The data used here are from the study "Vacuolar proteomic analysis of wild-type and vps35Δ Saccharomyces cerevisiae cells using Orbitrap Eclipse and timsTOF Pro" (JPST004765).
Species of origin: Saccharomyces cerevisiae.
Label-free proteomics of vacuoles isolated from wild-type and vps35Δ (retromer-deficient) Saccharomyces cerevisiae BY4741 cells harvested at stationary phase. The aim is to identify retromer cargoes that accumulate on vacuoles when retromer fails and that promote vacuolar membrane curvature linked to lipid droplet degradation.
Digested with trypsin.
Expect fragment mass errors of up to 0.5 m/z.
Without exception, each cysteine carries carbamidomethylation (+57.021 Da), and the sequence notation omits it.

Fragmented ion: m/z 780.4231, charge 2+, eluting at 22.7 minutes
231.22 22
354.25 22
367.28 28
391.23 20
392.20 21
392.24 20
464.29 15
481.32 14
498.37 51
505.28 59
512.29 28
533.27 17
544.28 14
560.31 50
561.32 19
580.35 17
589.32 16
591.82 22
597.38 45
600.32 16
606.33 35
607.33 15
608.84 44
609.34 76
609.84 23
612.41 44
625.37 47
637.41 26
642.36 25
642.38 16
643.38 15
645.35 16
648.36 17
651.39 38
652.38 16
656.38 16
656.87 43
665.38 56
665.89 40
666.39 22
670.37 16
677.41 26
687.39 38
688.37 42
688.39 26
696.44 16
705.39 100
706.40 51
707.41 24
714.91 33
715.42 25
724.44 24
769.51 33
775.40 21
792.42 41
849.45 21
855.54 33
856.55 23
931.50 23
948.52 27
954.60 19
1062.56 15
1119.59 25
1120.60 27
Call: LNYNTVSGVNGPLVI
Match confidence: confident, 99%
Other candidates: none found
Mods: none | Molecular formula: C70H114N18O22 | Monoisotopic mass: 1558.8355 Da | Share of listed intensity explained: 41% | Cleavages seen: 10 of 14 | Source protein: V-type proton ATPase subunit B (VMA2, P16140) | Protein positions: 26-40 | Observed mass: 1558.832 Da | Stretches of unproven order: L1-Y3, P12-L13, V14-I15
Peak identities:
mz,ion
231.22,y2
391.23,b3
498.37,y5
505.28,b4
589.32,b5-NH3
606.33,b5
607.33,b5 M+1
612.41,y6
677.41,a6
687.39,b6-H2O
688.37,b6-NH3
705.39,b6
706.40,b6 M+1
775.40,b7-NH3
792.42,b7
849.45,b8
855.54,y9
856.55,y9 M+1
931.50,b9-NH3
948.52,b9
954.60,y10
1062.56,b10
1119.59,b11